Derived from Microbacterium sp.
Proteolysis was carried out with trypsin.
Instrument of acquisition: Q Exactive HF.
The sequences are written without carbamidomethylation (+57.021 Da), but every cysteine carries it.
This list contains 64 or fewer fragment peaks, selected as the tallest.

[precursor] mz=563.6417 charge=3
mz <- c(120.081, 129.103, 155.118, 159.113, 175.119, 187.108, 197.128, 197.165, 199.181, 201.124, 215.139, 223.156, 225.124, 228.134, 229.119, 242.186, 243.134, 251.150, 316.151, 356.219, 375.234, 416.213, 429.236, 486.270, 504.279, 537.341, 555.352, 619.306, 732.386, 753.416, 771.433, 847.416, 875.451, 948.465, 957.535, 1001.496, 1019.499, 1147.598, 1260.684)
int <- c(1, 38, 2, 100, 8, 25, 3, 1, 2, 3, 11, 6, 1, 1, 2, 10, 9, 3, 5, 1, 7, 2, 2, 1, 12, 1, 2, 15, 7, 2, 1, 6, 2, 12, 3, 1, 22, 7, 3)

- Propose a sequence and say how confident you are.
  * SVEILKATDIDESIR - secure

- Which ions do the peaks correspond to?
  - 159.113: a2
- 175.119: y1
- 187.108: b2
- 201.124: internal SI
- 215.139: internal EI-CO
- 225.124: internal EI-H2O
- 229.119: internal VE
- 242.186: internal LK
- 243.134: internal EI
- 316.151: b3
- 356.219: internal EIL
- 375.234: y3
- 416.213: internal KATD
- 429.236: b4
- 486.270: y4-H2O
- 504.279: y4
- 619.306: y5
- 732.386: y6
- 847.416: y7
- 948.465: y8
- 957.535: b9
- 1001.496: y9-H2O
- 1019.499: y9
- 1147.598: y10
- 1260.684: y11